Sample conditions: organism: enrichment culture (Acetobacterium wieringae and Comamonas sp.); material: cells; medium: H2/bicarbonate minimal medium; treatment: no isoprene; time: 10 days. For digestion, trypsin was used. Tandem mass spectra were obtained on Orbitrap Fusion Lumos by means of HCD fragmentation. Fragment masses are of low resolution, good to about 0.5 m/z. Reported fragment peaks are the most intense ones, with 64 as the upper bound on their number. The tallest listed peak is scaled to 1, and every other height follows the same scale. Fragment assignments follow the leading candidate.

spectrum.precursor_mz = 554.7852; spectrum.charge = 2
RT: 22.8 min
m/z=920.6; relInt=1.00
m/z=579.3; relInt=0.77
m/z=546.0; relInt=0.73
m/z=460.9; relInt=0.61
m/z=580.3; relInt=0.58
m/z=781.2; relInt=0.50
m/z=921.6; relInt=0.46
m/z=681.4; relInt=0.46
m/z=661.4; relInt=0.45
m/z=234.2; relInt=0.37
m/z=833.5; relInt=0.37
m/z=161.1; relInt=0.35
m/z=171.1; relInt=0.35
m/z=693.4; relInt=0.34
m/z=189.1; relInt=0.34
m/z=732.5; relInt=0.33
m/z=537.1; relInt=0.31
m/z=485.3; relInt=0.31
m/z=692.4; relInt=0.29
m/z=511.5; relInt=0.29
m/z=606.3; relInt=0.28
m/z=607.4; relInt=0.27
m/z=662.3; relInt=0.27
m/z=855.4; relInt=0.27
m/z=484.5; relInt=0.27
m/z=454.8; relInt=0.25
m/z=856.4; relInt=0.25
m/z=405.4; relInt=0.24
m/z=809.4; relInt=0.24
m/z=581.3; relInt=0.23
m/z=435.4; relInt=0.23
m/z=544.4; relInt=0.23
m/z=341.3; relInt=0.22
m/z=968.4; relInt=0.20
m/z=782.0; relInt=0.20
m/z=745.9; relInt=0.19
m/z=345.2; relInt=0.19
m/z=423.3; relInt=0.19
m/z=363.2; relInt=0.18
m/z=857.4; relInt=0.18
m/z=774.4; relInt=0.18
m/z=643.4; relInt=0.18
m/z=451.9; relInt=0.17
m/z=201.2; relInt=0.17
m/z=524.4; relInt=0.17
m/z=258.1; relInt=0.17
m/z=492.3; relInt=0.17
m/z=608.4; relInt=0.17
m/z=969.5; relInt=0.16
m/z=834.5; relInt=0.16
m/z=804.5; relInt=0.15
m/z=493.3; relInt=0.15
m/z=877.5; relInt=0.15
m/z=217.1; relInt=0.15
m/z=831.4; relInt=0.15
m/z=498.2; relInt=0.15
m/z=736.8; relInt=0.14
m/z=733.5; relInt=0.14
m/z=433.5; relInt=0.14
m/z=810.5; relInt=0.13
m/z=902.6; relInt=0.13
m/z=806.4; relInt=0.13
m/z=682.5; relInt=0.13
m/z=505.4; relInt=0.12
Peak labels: 423.3 -> y3 +YLK, 524.4 -> y4 +T, 661.4 -> y5 +H, 732.5 -> y6 +A, 833.5 -> y7 +T, 920.6 -> y8 +S, 460.9 -> y8²⁺, 511.5 -> y9²⁺ +T, 189.1 -> b2 +ST, 643.4 -> y5-H2O, 171.1 -> b2-H2O, 258.1 -> b3-H2O, 831.4 -> b8-H2O, 161.1 -> a2, 546.0 -> p-H2O²⁺, 733.5 -> y6 M+1, 834.5 -> y7 M+1, 921.6 -> y8 M+1
Proposed peptide: STSTAHTYLK
Est. probability: 0.99
Runners-up: none
Mods: none
Intensity explained: 37%
Bond coverage: 7 of 9
Observed mass: 1107.556 Da
Order not shown by the fragments: Y8-K10